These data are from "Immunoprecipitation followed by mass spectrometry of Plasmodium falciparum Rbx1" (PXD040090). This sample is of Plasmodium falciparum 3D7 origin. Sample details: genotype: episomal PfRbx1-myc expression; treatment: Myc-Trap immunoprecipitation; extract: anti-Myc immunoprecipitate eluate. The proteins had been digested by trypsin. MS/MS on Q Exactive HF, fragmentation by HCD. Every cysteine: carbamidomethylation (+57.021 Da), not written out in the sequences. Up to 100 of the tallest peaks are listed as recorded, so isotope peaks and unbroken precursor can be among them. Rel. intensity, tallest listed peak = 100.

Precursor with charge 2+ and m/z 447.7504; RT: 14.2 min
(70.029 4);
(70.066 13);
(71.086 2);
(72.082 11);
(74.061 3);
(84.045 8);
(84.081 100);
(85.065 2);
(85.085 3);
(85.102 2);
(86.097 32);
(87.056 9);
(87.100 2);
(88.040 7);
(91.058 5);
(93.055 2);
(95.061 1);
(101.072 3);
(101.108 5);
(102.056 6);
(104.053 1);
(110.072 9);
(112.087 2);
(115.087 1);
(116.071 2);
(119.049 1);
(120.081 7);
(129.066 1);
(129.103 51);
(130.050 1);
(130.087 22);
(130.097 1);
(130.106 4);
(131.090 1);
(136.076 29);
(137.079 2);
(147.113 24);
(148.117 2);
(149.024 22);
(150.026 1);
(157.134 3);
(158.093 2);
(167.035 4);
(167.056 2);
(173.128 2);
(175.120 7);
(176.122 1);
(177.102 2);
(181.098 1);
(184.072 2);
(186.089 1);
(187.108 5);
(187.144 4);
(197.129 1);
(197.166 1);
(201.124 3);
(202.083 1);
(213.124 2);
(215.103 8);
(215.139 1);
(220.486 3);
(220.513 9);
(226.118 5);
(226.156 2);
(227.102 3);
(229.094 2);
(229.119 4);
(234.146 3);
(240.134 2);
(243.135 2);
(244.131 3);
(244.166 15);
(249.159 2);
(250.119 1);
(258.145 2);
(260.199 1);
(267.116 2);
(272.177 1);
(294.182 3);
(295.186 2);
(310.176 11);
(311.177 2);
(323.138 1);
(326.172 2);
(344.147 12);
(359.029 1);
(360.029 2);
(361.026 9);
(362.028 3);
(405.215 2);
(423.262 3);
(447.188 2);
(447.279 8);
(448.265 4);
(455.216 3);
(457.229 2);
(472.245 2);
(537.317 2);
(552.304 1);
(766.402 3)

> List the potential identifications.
{"KDVEIYK": 0.99}

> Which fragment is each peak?
  147.113 y1
  310.176 y2
  423.262 y3
  552.304 y4
  766.402 y6
  244.131 b2
  472.245 b4
  129.103 y1-H2O
  130.087 y1-NH3
  226.118 b2-H2O
  227.102 b2-NH3
  326.172 b3-NH3
  455.216 b4-NH3
  101.108 a1
  344.147 DVE internal
  457.229 DVEI internal
  72.082 immonium V
  84.045 immonium E-H2O
  84.081 immonium K-NH3
  86.097 immonium L/I
  88.040 immonium D
  102.056 immonium E
  136.076 immonium Y
  85.085 immonium K-NH3 isotope
  87.100 immonium L/I isotope
  131.090 y1-NH3 isotope
  137.079 immonium Y isotope
  148.117 y1 isotope
  311.177 y2 isotope